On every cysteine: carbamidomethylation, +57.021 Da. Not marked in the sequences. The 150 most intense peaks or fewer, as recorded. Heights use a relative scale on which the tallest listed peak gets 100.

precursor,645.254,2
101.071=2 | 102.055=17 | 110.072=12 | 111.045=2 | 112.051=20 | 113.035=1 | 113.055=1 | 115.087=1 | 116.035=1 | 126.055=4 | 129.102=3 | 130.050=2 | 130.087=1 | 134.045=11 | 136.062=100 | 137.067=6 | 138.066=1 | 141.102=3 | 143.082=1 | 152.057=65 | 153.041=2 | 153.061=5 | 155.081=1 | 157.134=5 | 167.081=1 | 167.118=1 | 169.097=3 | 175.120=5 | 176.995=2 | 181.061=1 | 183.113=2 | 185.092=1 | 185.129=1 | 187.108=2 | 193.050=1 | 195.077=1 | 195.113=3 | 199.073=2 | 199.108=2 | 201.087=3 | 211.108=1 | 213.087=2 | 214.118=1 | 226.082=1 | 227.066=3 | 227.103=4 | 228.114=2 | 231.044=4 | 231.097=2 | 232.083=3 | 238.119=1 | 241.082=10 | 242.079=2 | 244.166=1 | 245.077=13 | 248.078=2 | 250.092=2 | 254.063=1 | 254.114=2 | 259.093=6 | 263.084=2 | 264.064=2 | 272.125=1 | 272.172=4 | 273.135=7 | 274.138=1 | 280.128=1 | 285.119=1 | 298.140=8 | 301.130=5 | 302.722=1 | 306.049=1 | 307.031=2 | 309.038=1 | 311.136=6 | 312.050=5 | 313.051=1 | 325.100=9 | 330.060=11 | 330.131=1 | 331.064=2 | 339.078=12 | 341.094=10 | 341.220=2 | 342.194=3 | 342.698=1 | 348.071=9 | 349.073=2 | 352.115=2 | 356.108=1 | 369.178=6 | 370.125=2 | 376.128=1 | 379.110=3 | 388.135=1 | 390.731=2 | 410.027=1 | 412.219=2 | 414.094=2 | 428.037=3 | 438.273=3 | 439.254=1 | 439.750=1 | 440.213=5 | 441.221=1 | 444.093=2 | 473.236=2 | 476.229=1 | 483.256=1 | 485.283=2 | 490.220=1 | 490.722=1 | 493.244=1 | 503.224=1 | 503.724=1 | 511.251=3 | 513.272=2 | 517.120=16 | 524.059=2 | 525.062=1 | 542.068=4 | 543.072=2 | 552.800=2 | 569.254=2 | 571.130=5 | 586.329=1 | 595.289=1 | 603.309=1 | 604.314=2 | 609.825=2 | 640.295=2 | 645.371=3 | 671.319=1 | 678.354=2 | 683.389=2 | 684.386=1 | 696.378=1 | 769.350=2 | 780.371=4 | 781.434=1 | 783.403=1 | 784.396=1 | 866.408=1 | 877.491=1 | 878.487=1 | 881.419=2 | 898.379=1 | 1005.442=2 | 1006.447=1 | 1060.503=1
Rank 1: APEAAAEEEEED (strong)
Mods: none | Calculated monoisotopic mass: 1288.4943 Da | Share of listed intensity explained: 13% | Organism: Neurospora crassa | Termini: one end was not made by the enzyme | Residues whose order the peaks leave open: A1-P2
Ions assigned: {"102.055": "imm. E", "116.035": "y1-18", "134.045": "y1", "141.102": "a2", "169.097": "b2", "245.077": "y2-18", "263.084": "y2", "280.128": "b3-18", "298.140": "b3", "369.178": "b4", "412.219": "a5", "440.213": "b5", "483.256": "a6", "493.244": "b6-18", "511.251": "b6", "640.295": "b7", "898.379": "b9"}

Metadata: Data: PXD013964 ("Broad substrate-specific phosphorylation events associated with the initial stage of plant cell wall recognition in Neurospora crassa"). This one is from Neurospora crassa. Sample conditions: strain: FGSC 2489; genotype: wild type; medium: Vogel's salts, pre-grown on 2% sucrose; treatment: glucomannodextrins; dose: 2 mM; time: 2 minute; extract: IMAC phosphopeptide enrichment. The digesting enzyme was trypsin. Data acquired on Q Exactive.